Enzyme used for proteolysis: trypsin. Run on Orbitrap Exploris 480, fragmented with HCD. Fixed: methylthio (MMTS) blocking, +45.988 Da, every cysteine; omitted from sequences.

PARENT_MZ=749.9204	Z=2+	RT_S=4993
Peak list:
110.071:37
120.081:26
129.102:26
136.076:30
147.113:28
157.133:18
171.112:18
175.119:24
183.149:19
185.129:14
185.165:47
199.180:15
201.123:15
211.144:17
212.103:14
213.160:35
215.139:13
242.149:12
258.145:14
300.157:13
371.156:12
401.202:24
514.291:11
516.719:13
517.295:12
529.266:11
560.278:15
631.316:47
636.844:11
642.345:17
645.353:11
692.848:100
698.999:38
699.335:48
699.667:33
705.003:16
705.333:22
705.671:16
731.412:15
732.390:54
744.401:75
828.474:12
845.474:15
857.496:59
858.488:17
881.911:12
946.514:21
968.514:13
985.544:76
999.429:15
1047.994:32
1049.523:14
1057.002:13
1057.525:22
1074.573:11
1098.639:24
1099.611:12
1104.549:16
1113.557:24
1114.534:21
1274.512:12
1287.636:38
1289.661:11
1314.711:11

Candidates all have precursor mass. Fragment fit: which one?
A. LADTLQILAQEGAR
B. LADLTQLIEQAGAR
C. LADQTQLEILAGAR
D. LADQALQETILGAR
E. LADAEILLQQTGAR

A

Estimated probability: 99%
What each peak is: {"157.133": "a2", "175.119": "y1", "185.129": "b2", "300.157": "b3", "401.202": "b4", "514.291": "b5", "560.278": "y5", "631.316": "y6", "642.345": "b6", "744.401": "y7", "857.496": "y8", "968.514": "y9-NH3", "985.544": "y9", "1098.639": "y10", "1314.711": "y12"}